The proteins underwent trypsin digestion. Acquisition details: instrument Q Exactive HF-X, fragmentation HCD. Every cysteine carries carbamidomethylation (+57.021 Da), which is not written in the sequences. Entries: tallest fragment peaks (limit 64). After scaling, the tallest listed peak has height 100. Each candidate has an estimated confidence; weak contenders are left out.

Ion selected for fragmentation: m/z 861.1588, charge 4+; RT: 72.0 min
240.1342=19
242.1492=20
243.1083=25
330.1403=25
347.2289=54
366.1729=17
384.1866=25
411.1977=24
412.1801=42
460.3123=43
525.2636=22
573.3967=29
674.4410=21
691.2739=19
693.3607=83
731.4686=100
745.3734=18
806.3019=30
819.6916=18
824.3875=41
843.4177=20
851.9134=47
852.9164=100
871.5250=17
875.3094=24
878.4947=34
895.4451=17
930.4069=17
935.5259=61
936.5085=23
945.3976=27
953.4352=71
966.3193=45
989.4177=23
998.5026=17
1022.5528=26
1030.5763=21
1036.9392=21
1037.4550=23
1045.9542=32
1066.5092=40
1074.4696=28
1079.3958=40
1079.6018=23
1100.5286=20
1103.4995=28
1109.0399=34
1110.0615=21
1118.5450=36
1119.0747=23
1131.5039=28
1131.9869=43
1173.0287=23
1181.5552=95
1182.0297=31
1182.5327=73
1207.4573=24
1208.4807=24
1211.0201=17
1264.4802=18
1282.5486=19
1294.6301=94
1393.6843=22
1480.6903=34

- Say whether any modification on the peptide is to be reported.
  The answer is yes: oxidation on M26.

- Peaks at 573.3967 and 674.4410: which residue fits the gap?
  The residue mass of threonine (T) is 101.0477, which matches the gap of 101.0443.

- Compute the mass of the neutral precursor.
  From (m/z − 1.00728) × 4 we get 3440.606 Da.

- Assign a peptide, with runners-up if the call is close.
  {"KESEGCDCLQGFQLTHSLGGGTGSGM[Oxidation]GTLLISK": "confident, 99%"}

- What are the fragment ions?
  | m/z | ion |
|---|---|
| 240.1342 | b2-H2O+ |
| 347.2289 | y3+ |
| 460.3123 | y4+ |
| 573.3967 | y5+ |
| 674.4410 | y6+ |
| 691.2739 | b6+ |
| 731.4686 | y7+ |
| 806.3019 | b7+ |
| 871.5250 | y9-CH4SO+ |
| 878.4947 | y8+ |
| 895.4451 | y19++ |
| 935.5259 | y9+ |
| 966.3193 | b8+ |
| 989.4177 | b17++ |
| 1022.5528 | y10+ |
| 1036.9392 | b18-H2O++ |
| 1037.4550 | b18-NH3++ |
| 1045.9542 | b18++ |
| 1074.4696 | b19++ |
| 1079.3958 | b9+ |
| 1131.5039 | b21++ |
| 1173.0287 | b22-H2O++ |
| 1182.0297 | b22++ |
| 1182.5327 | b22++ 13C |
| 1207.4573 | b10+ |
| 1264.4802 | b11+ |
| 1282.5486 | b25++ |

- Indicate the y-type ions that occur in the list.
  y3, y4, y5, y6, y7, y8, y9, y10 and y19.